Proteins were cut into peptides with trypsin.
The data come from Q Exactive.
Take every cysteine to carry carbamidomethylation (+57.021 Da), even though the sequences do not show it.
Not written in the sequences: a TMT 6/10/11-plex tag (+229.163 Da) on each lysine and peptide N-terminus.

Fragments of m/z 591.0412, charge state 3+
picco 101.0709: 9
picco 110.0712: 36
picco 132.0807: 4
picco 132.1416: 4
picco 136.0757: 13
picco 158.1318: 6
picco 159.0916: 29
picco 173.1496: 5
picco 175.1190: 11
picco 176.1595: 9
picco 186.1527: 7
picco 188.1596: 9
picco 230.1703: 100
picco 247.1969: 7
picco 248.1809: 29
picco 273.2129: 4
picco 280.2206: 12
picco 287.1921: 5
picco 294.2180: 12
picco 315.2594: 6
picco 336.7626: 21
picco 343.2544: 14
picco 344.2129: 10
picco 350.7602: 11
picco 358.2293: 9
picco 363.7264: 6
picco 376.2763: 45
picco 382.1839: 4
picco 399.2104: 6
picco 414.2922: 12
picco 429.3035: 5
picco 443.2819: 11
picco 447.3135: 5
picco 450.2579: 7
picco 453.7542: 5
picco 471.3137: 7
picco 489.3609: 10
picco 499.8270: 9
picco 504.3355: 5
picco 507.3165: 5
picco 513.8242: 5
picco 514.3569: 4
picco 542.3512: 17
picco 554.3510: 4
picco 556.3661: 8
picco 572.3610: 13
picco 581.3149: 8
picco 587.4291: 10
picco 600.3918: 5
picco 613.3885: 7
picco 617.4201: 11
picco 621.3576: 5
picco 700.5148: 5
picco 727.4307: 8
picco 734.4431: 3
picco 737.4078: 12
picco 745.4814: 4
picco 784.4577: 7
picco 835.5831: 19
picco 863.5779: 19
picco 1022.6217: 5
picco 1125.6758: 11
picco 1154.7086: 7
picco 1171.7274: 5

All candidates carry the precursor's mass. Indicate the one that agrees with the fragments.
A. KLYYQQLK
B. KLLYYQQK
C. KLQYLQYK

Answer: A

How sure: 99%
What each peak is: [(101.07, "immonium Q"), (136.08, "immonium Y"), (230.17, "whole tag"), (294.22, "b1++"), (350.76, "b2++"), (376.28, "y1"), (489.36, "y2"), (513.82, "b4++"), (587.43, "b1"), (600.39, "y3-NH3"), (617.42, "y3"), (700.51, "b2"), (745.48, "y4"), (835.58, "a3"), (863.58, "b3"), (1154.71, "b5")]